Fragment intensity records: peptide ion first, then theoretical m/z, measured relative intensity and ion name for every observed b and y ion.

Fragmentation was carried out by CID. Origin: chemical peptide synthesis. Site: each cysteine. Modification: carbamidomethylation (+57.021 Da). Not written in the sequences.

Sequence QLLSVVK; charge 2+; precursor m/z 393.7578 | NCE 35
147.113, 12 y1+;
216.644, 1 y4++;
242.150, 8 b2+;
246.181, 40 y2+;
273.186, 12 y5++;
329.729, 1 y6++;
345.250, 35 y3+;
355.234, 2 b3+;
432.282, 100 y4+;
442.266, 1 b4+;
541.334, 1 b5+;
545.366, 44 y5+;
640.403, 2 b6+;
658.450, 1 y6+

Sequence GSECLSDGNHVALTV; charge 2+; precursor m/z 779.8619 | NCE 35
219.134, 2 y2+;
274.103, 1 b3+;
332.218, 6 y3+;
377.216, 1 y7++;
403.255, 2 y4+;
434.134, 2 b4+;
463.241, 1 y9++;
502.324, 2 y5+;
506.757, 1 y10++;
529.204, 5 b10++;
547.218, 9 b5+;
563.299, 1 y11++;
578.738, 1 b11++;
614.257, 8 b12++;
634.250, 6 b6+;
639.382, 5 y6+;
643.314, 6 y12++;
670.799, 45 b13++;
707.835, 15 y13++;
721.322, 100 b14++;
749.277, 12 b7+;
751.351, 1 y14++;
753.425, 8 y7+;
806.299, 1 b8+;
810.447, 12 y8+;
920.341, 2 b9+;
925.474, 14 y9+;
1012.506, 33 y10+;
1057.400, 6 b10+;
1125.590, 6 y11+;
1156.469, 16 b11+;
1227.506, 41 b12+;
1285.620, 3 y12+;
1340.590, 69 b13+;
1414.663, 1 y13+;
1441.638, 1 b14+

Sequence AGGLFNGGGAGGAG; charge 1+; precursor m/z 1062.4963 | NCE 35
332.156, 1 y5+;
389.178, 2 y6+;
446.199, 4 y7+;
446.240, 4 b5+;
503.221, 18 y8+;
560.283, 7 b6+;
617.264, 38 y9+;
617.304, 38 b7+;
674.326, 6 b8+;
731.347, 8 b9+;
764.332, 38 y10+;
802.384, 29 b10+;
859.406, 21 b11+;
877.416, 7 y11+;
916.427, 27 b12+;
934.438, 30 y12+;
987.464, 100 b13+;
991.459, 3 y13+

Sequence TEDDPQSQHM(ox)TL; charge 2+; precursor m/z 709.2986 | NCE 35
231.098, 25 b2+;
233.150, 1 y2+;
346.124, 22 b3+;
380.185, 4 y3+;
430.700, 1 y7++;
461.151, 59 b4+;
479.227, 26 y8++;
517.244, 39 y4+;
519.710, 3 b9++;
536.740, 4 y9++;
558.204, 2 b5+;
593.227, 9 b10++;
594.253, 19 y10++;
643.751, 49 b11++;
645.302, 14 y5+;
658.775, 6 y11++;
686.263, 48 b6+;
732.334, 53 y6+;
773.295, 13 b7+;
860.393, 5 y7+;
901.353, 21 b8+;
957.446, 100 y8+;
1038.412, 8 b9+;
1072.473, 15 y9+;
1185.448, 1 b10+;
1187.500, 29 y10+;
1286.495, 1 b11+;
1316.542, 1 y11+

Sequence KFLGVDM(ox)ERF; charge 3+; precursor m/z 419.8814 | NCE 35
166.086, 17 y1+;
195.131, 1 b3++;
226.119, 1 y3++;
273.176, 5 b5++;
276.171, 4 b2+;
299.636, 30 y4++;
322.187, 12 y2+;
330.689, 10 b6++;
357.150, 100 y5++;
389.255, 17 b3+;
404.207, 21 b7++;
406.684, 4 y6++;
435.195, 15 y7++;
446.276, 26 b4+;
451.230, 25 y3+;
468.728, 4 b8++;
491.737, 5 y8++;
545.345, 57 b5+;
546.779, 42 b9++;
565.271, 2 y9++;
598.265, 14 y4+;
660.372, 14 b6+;
713.292, 12 y5+;
807.407, 1 b7+;
812.361, 1 y6+;
869.382, 1 y7+

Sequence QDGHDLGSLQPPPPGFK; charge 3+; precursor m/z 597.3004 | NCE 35
176.105, 1 y3++;
244.093, 1 b2+;
273.158, 1 y5++;
277.104, 1 b5++;
294.181, 1 y2+;
301.114, 1 b3+;
321.684, 4 y6++;
351.203, 1 y3+;
362.156, 1 b7++;
370.211, 72 y7++;
405.672, 1 b8++;
434.240, 5 y8++;
438.173, 1 b4+;
448.255, 3 y4+;
462.215, 8 b9++;
490.782, 2 y9++;
526.244, 94 b10++;
534.298, 1 y10++;
545.308, 3 y5+;
553.200, 3 b5+;
574.770, 8 b11++;
619.351, 3 y12++;
623.297, 1 b12++;
642.361, 8 y6+;
666.284, 1 b6+;
720.349, 1 b14++;
723.306, 1 b7+;
739.414, 100 y7+;
745.394, 1 y14++;
748.860, 1 b15++;
773.904, 1 y15++;
810.338, 3 b8+;
822.394, 2 b16++;
831.418, 1 y16++;
867.472, 4 y8+;
923.422, 7 b9+;
980.556, 1 y9+;
1051.480, 19 b10+;
1067.588, 1 y10+;
1124.610, 1 y11+